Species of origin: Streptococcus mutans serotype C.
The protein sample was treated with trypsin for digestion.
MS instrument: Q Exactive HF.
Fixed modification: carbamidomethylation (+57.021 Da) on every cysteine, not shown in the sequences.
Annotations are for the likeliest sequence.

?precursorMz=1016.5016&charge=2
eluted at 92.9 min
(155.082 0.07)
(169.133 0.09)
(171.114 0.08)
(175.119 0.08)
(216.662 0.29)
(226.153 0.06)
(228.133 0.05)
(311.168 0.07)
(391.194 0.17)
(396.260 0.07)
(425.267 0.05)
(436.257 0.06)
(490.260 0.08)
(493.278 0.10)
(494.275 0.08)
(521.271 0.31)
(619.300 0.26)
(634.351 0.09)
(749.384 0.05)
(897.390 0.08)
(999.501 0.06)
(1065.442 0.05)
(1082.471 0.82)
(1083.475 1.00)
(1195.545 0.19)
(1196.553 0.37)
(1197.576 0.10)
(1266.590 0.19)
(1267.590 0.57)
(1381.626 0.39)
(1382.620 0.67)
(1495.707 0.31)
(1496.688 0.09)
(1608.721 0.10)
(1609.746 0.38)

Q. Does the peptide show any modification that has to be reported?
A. Modifications to report: none.

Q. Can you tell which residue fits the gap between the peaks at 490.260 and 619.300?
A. A gap of 129.040 fits glutamate (E), residue mass 129.043.

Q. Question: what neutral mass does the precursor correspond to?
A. First m/z − 1.00728, then × 2: 2030.989 Da.

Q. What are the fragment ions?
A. y1 at 175.119, y3 at 391.194, y4 at 490.260, y5 at 619.300, y7 at 897.390, y9 at 1082.471, y10 at 1195.545, y11 at 1266.590, y12 at 1381.626, y14 at 1608.721, b2 at 171.114, b3 at 228.133, y9-NH3 at 1065.442, b6-NH3 at 521.271, b7-NH3 at 634.351, b8-NH3 at 749.384, GP internal at 155.082, PVN internal at 311.168, y9 isotope at 1083.475

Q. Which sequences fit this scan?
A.
1. GLGPVNLDAIGQYDEVSER 0.99

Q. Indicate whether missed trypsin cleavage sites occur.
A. The peptide contains none.

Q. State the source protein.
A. Chromosome partition protein Smc (smc, A0AAX1K2Y6), residues 976 to 994.

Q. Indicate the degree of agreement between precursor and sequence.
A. Since the calculated m/z is 1016.5027, the error works out to -1.1 ppm.